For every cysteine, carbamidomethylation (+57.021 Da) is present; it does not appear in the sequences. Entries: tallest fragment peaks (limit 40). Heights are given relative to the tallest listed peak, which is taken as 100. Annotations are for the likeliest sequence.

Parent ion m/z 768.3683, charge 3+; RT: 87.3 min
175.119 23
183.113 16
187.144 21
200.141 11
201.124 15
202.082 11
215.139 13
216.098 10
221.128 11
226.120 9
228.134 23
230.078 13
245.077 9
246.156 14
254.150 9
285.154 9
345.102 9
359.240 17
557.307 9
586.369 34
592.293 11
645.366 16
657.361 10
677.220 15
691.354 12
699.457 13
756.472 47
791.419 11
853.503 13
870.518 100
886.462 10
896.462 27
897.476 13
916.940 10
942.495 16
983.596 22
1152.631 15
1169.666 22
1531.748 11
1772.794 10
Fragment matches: y1 +R = 175.119, y2 +A = 246.156, y3 +L = 359.240, y5 +NI = 586.369, y6 +L = 699.457, y7 +G = 756.472, y8 +N = 870.518, y9 +L = 983.596, y11 +DA = 1169.666, b2 +DN = 230.078, b3 +D = 345.102, b6 +SNM = 677.220, y11-NH3 = 1152.631, a2 = 202.082, int. NL-CO = 200.141, int. TN = 216.098, int. NL = 228.134, int. ED = 245.077, int. LNG = 285.154
Proposed sequence: DNDSNMTNLEDALNGLNILAR, 99%
PTMs: none
Calculated monoisotopic mass: 2302.0859 Da
Bond coverage: 12 of 20
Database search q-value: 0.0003
Measured neutral mass: 2302.083 Da
Residues whose order the peaks leave open: D1-N2, S4-M6, T7-E10, D11-A12, N17-I18

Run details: The proteins had been digested by trypsin. Method used for fragmentation: HCD.